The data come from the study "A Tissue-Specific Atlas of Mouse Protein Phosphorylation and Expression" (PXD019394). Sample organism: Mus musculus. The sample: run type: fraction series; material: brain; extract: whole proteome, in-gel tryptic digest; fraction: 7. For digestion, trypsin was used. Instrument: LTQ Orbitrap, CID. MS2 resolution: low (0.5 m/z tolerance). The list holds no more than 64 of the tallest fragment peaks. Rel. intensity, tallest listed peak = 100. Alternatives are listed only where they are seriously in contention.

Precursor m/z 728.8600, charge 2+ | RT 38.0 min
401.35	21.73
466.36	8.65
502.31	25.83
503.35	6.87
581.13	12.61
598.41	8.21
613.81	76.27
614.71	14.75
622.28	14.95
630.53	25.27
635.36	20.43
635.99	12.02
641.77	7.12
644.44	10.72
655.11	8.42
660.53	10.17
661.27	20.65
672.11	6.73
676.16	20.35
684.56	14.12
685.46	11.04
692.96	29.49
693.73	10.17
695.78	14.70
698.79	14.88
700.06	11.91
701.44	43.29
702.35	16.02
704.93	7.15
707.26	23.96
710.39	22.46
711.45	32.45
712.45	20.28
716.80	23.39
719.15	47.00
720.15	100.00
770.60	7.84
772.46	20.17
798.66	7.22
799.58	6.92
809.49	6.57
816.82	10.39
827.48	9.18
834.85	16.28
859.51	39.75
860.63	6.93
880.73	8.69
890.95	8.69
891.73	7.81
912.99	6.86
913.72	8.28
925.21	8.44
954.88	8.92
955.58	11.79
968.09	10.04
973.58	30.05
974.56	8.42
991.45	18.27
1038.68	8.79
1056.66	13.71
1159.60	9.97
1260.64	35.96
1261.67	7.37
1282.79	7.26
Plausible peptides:
1) PVTWNSAAQTPER: 99%
Molecular formula: C63H97N19O21
Bonds covered: 10 of 12
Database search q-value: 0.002
Organism: Mus musculus
Annotated peaks: 401.35 y(3), 502.31 y(4), 630.53 y(5), 701.44 y(6), 772.46 y(7), 859.51 y(8), 973.58 y(9), 1159.60 y(10), 1260.64 y(11), 598.41 b(5), 827.48 b(8), 955.58 b(9), 1056.66 b(10), 1282.79 b(12), 466.36 b(4)-18, 809.49 b(8)-18, 720.15 prec-18^2, 503.35 y(4) isotope, 702.35 y(6) isotope, 860.63 y(8) isotope, 974.56 y(9) isotope, 1261.67 y(11) isotope